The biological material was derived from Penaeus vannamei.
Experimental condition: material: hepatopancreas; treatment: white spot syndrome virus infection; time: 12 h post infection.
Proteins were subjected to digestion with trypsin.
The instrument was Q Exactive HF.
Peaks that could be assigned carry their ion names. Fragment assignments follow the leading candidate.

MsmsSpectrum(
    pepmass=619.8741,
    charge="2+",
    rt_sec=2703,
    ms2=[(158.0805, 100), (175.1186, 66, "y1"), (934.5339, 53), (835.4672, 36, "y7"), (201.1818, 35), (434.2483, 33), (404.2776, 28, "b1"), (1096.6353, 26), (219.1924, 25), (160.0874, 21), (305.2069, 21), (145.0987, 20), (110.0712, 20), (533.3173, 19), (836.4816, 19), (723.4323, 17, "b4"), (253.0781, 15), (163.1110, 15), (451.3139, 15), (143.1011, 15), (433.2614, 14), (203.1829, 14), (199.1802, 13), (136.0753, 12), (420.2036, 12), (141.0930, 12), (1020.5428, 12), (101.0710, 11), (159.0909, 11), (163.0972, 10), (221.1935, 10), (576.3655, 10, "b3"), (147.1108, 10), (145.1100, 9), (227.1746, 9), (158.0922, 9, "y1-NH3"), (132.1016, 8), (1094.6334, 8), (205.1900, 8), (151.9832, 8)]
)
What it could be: {"(+304.21)-VTAFIVER": 0.98}
Monoisotopic mass: 1237.7337 Da | Precursor mass error: -0.1 ppm | Matched intensity: 20% | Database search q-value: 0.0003 | Observed mass: 1237.734 Da | Residues whose order the peaks leave open: T2-A3, I5-E7